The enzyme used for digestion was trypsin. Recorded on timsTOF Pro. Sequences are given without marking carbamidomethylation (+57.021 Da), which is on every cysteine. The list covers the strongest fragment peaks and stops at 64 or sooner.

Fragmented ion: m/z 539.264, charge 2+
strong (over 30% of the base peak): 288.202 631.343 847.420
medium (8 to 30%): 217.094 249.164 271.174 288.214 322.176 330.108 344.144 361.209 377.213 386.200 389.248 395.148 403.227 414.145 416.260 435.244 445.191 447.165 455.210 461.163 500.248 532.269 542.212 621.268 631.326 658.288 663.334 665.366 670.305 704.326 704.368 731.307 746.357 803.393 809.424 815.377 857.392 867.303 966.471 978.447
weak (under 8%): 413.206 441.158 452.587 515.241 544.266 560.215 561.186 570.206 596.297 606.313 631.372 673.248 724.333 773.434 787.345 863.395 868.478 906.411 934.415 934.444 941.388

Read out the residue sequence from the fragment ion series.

The precursor ion at m/z 539.264 carries charge 2+, so its neutral mass is 1076.513 Da.

For the y series, read from the C-terminus and start from water plus a proton (19.018):
y2 288.202: +269.184 = a gap that fits L/I + R (order open)
y3 403.227: +115.025 = D
y4 532.269: +129.042 = E
y5 631.343: +99.074 = V
y6 746.357: +115.014 = D
y7 847.420: +101.063 = T
y8 978.447: +131.027 = M
From the last y ion to the whole peptide (MH+): 99.07 = V

From these steps alone: VMTDVED(269.184 Da).

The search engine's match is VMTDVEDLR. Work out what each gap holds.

LR accounts for the 269.184 gap (calc. 269.185).
Its calculated mass is 1076.517 Da, and the precursor gives 1076.513.

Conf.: 99%
Assignments: 288.202 y2, 403.227 y3, 532.269 y4, 631.343 y5, 746.357 y6, 847.420 y7, 978.447 y8, 271.174 y2-NH3, 386.200 y3-NH3, 515.241 y4-NH3, 344.144 internal DVE, 445.191 internal TDVE